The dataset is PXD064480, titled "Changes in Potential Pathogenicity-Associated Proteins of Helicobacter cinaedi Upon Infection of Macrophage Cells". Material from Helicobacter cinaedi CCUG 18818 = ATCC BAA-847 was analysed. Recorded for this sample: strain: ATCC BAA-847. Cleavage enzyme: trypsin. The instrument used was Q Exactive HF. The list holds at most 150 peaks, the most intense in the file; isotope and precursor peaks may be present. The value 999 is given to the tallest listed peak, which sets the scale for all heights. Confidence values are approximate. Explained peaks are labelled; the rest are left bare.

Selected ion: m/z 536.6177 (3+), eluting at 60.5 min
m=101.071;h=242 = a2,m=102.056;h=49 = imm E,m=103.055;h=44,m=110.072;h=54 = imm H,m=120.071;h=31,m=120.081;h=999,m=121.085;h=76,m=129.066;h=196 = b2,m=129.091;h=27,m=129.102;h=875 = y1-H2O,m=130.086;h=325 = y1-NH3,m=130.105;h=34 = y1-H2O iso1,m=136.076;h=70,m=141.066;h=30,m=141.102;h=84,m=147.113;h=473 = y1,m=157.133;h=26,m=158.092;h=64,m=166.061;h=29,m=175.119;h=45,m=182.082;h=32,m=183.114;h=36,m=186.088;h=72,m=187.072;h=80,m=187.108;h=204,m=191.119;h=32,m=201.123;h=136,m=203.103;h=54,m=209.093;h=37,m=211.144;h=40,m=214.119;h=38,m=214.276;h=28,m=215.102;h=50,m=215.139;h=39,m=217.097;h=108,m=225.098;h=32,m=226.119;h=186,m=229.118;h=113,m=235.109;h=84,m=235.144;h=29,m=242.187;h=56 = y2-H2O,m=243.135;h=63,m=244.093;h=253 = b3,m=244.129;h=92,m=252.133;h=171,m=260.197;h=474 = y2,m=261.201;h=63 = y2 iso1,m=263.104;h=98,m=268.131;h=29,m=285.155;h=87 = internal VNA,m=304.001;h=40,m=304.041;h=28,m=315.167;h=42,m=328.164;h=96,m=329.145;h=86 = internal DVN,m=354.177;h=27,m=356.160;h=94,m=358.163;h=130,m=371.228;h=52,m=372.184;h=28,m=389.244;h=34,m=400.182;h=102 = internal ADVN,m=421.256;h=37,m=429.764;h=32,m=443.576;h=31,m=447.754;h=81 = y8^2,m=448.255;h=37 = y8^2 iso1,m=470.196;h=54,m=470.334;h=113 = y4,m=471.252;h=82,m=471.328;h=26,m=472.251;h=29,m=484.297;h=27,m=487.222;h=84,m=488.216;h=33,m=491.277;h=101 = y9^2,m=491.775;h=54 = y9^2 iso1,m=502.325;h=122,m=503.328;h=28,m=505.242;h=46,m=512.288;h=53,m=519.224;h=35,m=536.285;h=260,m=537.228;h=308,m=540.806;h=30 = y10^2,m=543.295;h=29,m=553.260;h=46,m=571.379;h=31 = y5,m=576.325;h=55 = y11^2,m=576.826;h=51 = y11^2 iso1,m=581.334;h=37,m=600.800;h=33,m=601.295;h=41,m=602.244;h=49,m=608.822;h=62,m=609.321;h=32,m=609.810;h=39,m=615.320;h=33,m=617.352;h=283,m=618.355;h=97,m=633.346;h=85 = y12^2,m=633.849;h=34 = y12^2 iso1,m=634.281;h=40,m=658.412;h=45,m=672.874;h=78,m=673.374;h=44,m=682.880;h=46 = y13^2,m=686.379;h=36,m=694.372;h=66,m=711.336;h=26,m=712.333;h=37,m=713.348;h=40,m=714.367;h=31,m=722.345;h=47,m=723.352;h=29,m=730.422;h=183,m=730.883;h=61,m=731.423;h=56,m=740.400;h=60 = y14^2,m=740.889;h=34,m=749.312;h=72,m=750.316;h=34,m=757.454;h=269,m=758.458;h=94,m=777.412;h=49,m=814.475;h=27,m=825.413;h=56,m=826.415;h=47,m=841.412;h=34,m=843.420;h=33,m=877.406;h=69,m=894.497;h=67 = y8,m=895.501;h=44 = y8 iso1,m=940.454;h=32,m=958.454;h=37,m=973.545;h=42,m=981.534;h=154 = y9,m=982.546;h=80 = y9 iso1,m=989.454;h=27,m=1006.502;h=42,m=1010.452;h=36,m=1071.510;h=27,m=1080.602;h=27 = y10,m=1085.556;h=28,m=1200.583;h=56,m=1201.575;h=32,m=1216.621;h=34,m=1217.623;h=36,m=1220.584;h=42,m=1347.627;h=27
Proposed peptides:
1) GADVNAVSHGETPLLK (firm)
Mods: none | Theoretical neutral mass: 1606.8315 Da | Precursor mass error: -0.1 ppm | Backbone bonds with an ion: 11 of 15 | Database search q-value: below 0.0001 | Source protein: Ankyrin repeat protein (HCBAA847_0697, A0AAI8QGN2) | Taxon: Helicobacter cinaedi | Precursor neutral mass: 1606.831 Da | Order not fixed by the main ion series: G1-A2, H9-E11, P13-L14
Probable co-eluting peptide: FDKNEDKIDLEIK/3 at m/z 536.28, with 263.10 [b2]; 502.33 [y4]; 505.24 [b4]; 617.35 [y5]; 634.28 [b5]; 749.31 [b6]; 877.41 [b7]